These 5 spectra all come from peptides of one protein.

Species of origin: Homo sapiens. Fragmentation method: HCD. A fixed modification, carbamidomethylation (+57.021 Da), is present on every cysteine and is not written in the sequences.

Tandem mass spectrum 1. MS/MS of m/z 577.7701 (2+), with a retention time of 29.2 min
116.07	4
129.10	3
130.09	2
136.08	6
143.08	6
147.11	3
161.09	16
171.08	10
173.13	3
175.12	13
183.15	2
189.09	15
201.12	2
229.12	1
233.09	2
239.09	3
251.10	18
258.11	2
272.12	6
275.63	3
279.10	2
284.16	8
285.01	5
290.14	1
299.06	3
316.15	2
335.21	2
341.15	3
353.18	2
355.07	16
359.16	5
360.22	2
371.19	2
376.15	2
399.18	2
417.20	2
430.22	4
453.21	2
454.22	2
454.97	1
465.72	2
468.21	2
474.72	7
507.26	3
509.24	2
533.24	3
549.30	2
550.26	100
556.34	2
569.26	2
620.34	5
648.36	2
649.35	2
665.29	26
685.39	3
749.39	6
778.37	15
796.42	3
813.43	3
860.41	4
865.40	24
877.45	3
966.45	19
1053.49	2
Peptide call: TSTSLDPYDR
ID confidence: firm
Other contenders: none found
Peak identities: {"y1": 175.12, "y2": 290.14, "y3": 453.21, "y4": 550.26, "y5": 665.29, "y6": 778.37, "y8": 966.45, "y9": 1053.49, "b2": 189.09, "y4-NH3": 533.24, "y8-H2O++": 474.72, "b2-H2O": 171.08, "b3-H2O": 272.12, "b4-H2O": 359.16, "a2": 161.09, "precursor-NH3++": 569.26, "internal SL-CO": 173.13, "internal SL": 201.12, "internal LD": 229.12, "internal YD-CO": 251.10, "internal YD": 279.10, "internal SLD": 316.15, "internal DPY": 376.15, "internal TSLD": 417.20, "immonium Y": 136.08}

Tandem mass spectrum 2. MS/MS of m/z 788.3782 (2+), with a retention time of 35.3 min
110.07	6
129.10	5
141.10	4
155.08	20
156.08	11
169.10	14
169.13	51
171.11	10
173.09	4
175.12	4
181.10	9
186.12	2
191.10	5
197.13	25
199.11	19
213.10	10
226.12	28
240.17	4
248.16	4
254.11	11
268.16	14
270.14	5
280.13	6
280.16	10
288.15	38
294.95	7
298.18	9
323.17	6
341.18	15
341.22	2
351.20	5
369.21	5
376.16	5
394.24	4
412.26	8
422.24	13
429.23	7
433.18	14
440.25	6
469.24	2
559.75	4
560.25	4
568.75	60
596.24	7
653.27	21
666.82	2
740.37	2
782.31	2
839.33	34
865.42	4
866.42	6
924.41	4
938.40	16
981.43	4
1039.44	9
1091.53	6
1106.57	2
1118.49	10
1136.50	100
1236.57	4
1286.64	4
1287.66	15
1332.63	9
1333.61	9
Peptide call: ATAPVPTVGEGYGYGH
ID confidence: firm
Other contenders: none found
Peak identities: {"y1": 156.08, "y2": 213.10, "y3": 376.16, "y4": 433.18, "y5": 596.24, "y6": 653.27, "y7": 782.31, "y8": 839.33, "y9": 938.40, "y10": 1039.44, "y11": 1136.50, "y11++": 568.75, "y13++": 666.82, "b2": 173.09, "b4": 341.18, "b5": 440.25, "y11-H2O": 1118.49, "y11-H2O++": 559.75, "b2-H2O": 155.08, "b3-H2O": 226.12, "b4-H2O": 323.17, "b5-H2O": 422.24, "internal AP-CO": 141.10, "internal AP": 169.10, "internal PV-CO": 169.13, "internal PT-CO": 171.11, "internal PT-H2O": 181.10, "internal PV": 197.13, "internal PT": 199.11, "internal APV": 268.16, "internal TAP": 270.14, "internal VPT-H2O": 280.16, "internal VPT": 298.18, "internal TAPV": 369.21, "immonium H": 110.07, "y11-H2O++ 13C": 560.25}

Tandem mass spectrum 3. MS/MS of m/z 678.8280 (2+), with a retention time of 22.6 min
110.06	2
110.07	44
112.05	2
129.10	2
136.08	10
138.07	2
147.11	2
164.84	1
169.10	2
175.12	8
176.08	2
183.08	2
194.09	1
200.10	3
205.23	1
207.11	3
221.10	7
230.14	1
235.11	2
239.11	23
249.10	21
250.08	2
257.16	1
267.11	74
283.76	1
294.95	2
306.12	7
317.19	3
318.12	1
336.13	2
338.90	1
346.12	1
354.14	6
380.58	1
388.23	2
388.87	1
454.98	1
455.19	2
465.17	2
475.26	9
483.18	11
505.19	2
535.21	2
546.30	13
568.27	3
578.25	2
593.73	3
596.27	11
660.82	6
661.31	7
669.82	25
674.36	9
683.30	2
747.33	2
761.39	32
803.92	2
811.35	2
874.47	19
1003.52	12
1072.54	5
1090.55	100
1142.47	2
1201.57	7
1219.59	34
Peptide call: HESELSQASAAAR
ID confidence: firm
Other contenders: none found
Peak identities: {"y1": 175.12, "y3": 317.19, "y4": 388.23, "y5": 475.26, "y6": 546.30, "y7": 674.36, "y8": 761.39, "y9": 874.47, "y10": 1003.52, "y11": 1090.55, "y12": 1219.59, "b2": 267.11, "b3": 354.14, "b4": 483.18, "b5": 596.27, "b6": 683.30, "b7": 811.35, "y11-H2O": 1072.54, "y12-H2O": 1201.57, "b2-H2O": 249.10, "b3-H2O": 336.13, "b4-H2O": 465.17, "b5-H2O": 578.25, "a2": 239.11, "a5": 568.27, "precursor-H2O++": 669.82, "internal QA": 200.10, "internal ESE": 346.12, "immonium H": 110.07}

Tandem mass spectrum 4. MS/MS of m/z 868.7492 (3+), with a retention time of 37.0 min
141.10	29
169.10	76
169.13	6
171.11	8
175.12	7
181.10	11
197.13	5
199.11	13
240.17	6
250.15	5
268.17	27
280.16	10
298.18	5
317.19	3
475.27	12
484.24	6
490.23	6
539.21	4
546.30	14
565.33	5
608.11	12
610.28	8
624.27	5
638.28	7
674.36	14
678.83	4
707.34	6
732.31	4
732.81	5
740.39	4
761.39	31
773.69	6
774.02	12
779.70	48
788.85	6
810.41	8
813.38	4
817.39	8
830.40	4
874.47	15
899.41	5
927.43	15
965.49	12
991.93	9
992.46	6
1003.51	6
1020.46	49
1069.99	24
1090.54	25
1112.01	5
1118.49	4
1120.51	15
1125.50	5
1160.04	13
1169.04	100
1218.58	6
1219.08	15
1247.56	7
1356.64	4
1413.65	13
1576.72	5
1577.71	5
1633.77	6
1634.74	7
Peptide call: APVPTVGEGYGYGHESELSQASAAAR
ID confidence: firm
Other contenders: none found
Peak identities: {"y1": 175.12, "y3": 317.19, "y5": 475.27, "y6": 546.30, "y7": 674.36, "y8": 761.39, "y9": 874.47, "y10": 1003.51, "y11": 1090.54, "y13": 1356.64, "y13++": 678.83, "y14": 1413.65, "y14++": 707.34, "y15": 1576.72, "y16": 1633.77, "y16++": 817.39, "y18++": 927.43, "y19++": 991.93, "y20++": 1020.46, "y21++": 1069.99, "y22++": 1120.51, "y23++": 1169.04, "y23+++": 779.70, "y24++": 1218.58, "b2": 169.10, "b3": 268.17, "b6": 565.33, "y22-NH3++": 1112.01, "y23-H2O++": 1160.04, "b3-H2O": 250.15, "a2": 141.10, "a3": 240.17, "internal PV-CO": 169.13, "internal PT-CO": 171.11, "internal PT-H2O": 181.10, "internal PV": 197.13, "internal PT": 199.11, "internal VPT-H2O": 280.16, "internal VPT": 298.18, "internal PTVGE": 484.24, "y24++ 13C": 1219.08, "y15 13C": 1577.71}

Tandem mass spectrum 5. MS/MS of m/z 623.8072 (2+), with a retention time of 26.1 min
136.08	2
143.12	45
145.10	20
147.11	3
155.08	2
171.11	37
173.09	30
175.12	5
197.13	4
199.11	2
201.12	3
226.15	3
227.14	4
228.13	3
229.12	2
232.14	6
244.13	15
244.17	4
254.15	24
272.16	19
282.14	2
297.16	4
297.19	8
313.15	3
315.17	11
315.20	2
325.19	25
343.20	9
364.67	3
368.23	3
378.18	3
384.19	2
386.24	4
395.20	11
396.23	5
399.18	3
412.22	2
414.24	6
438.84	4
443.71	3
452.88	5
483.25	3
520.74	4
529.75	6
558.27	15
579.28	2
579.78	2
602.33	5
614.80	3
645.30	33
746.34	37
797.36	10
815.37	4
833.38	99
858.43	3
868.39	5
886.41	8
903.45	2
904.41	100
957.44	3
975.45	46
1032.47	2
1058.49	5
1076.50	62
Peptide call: AVTAASTSYYGR
ID confidence: firm
Other contenders: none found
Peak identities: {"y1": 175.12, "y2": 232.14, "y3": 395.20, "y4": 558.27, "y5": 645.30, "y6": 746.34, "y7": 833.38, "y8": 904.41, "y9": 975.45, "y10": 1076.50, "b2": 171.11, "b3": 272.16, "b4": 343.20, "b5": 414.24, "y3-NH3": 378.18, "y6-H2O++": 364.67, "y7-H2O": 815.37, "y8-H2O": 886.41, "y8-H2O++": 443.71, "y9-H2O": 957.44, "y10-H2O": 1058.49, "y10-H2O++": 529.75, "y11-H2O++": 579.28, "b3-H2O": 254.15, "b4-H2O": 325.19, "b5-H2O": 396.23, "b6-H2O": 483.25, "a2": 143.12, "a3": 244.17, "a4": 315.20, "a5": 386.24, "precursor-H2O++": 614.80, "internal TA-CO": 145.10, "internal TA-H2O": 155.08, "internal TA": 173.09, "internal VT": 201.12, "internal TAA": 244.13, "immonium Y": 136.08, "y11-H2O++ 13C": 579.78}

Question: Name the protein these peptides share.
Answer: RNA-binding protein 4 (RBM4, Q9BWF3).

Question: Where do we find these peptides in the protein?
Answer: TSTSLDPYDR (265-274), AVTAASTSYYGR (295-306), ATAPVPTVGEGYGYGH (314-329), APVPTVGEGYGYGHESELSQASAAAR (316-341), HESELSQASAAAR (329-341).

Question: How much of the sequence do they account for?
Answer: 50 of 364 residues, which is 14%.